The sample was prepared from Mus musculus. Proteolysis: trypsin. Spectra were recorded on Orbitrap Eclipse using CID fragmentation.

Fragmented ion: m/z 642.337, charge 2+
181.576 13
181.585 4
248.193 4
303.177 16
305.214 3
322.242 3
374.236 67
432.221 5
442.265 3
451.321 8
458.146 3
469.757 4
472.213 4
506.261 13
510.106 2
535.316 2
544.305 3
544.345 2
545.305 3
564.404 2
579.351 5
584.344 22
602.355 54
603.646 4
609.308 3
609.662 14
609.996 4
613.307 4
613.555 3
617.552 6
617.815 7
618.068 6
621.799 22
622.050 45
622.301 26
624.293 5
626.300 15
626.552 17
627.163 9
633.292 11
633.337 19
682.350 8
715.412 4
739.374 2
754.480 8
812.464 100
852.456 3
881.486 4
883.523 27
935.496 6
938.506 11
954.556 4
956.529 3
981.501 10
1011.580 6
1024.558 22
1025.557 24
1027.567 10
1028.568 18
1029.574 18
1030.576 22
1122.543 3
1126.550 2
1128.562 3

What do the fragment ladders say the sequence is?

From precursor m/z 642.337 and charge 2+, the neutral mass comes to 1282.659 Da.

y series (read from the C-terminus; start 19.018, water plus a proton):
y(n) 303.177: +284.159 = a gap consistent with Q + R
y(n) 432.221: +129.044 = E
y(n) 545.305: +113.084 = L/I
y(n) 715.412: +170.107 = a gap consistent with A + V, or G + L/I
y(n) 812.464: +97.052 = P
Last y ion to whole peptide (MH+): 471.20 = S(+79.97) with the terminal +304.21

b series | from N-terminus | start H+ (1.007):
b1 472.213: +471.206 = S(+79.97) with the terminal +304.21
b3 682.350: +210.137 = a gap consistent with L/I + P
b4 739.374: +57.024 = G
b5 852.456: +113.082 = L/I
b6 981.501: +129.045 = E
End of the b ladder to MH+ - H2O: 284.16 = a gap consistent with Q + R

From b 682.350, y 715.412 and the neutral mass: 113.09 = L/I

The steps fix [TMTpro]-S[Phospho]PLGLE[gap 284.159], where a mass stands for residues that they leave open. L is written for L/I.

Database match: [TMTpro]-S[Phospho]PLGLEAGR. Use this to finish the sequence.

AGR weighs 284.160, for the gap of 284.159.
Whole peptide: calculated 1282.661 Da, measured 1282.659.

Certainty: 99%
Explained peaks: 303.177 is y3+; 432.221 is y4+; 545.305 is y5+; 715.412 is y7+; 812.464 is y8+; 472.213 is b1+; 682.350 is b3+; 739.374 is b4+; 852.456 is b5+; 981.501 is b6+; 754.480 is b5-H3PO4+; 883.523 is b6-H3PO4+; 954.556 is b7-H3PO4+; 1011.580 is b8-H3PO4+; 633.337 is prec-H2O++; 305.214 is tag ion